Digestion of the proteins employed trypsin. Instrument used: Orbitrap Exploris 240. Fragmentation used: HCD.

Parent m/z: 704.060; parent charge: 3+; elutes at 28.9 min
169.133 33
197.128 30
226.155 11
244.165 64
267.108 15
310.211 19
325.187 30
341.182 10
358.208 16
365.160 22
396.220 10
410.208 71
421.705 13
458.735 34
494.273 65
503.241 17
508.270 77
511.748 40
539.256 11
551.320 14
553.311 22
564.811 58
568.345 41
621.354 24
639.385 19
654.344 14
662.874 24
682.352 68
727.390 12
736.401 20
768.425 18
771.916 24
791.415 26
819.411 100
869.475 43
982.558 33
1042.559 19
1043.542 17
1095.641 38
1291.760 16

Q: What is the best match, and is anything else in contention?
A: RVAPEEHPVLLTEAPLNPK - 0.99

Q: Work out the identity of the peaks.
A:
244.17  y2
358.21  y3
568.35  y5
639.39  y6
768.43  y7
869.48  y8
982.56  y9
1095.64  y10
1291.76  y12
553.31  b5
682.35  b6
819.41  b7
410.21  b7++
458.74  b8++
508.27  b9++
564.81  b10++
621.35  b11++
736.40  b13++
771.92  b14++
226.16  y2-H2O
341.18  y3-NH3
551.32  y5-NH3
662.87  b12-H2O++
727.39  b13-H2O++
791.42  a7
169.13  internal PV-CO
197.13  internal PV
267.11  internal EH
310.21  internal PVL
325.19  internal PLN